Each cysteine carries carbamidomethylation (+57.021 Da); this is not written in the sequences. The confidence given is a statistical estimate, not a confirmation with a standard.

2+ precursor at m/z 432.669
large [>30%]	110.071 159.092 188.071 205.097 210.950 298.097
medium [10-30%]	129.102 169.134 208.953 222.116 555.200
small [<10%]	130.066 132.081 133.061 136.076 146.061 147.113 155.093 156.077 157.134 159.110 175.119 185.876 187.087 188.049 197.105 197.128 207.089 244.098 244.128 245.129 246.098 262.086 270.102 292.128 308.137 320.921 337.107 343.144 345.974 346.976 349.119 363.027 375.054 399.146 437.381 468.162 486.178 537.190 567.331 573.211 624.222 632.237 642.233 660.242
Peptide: HCTSSSW
Match confidence: high, 98%
Other contenders: n/a
Modifications: only the fixed ones | Theoretical neutral mass: 863.3232 Da | Share of listed intensity explained: 37% | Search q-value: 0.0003 | Source protein: Basement membrane-specific heparan sulfate proteoglycan core protein (HSPG2, P98160) | Position in protein: 932-938 | Observed mass: 863.323 Da | Termini: one end was not made by the enzyme | Order not shown by the fragments: H1-C2
Annotated peaks:
- 110.071: imm. H
- 159.092: imm. W
- 187.087: y1-H2O
- 205.097: y1
- 270.102: a2
- 292.128: y2
- 298.097: b2
- 349.119: int. CTS
- 399.146: b3
- 468.162: b4-H2O
- 486.178: b4
- 555.200: b5-H2O
- 573.211: b5
- 642.233: b6-H2O
- 660.242: b6

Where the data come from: The biological material was derived from Homo sapiens. Sample conditions: material: laser-microdissected kidney biopsy tissue (FFPE); clinical group: idiopathic nephrotic syndrome. The peptides result from digestion with trypsin. Note that the data were acquired on Orbitrap Exploris 480 with HCD fragmentation.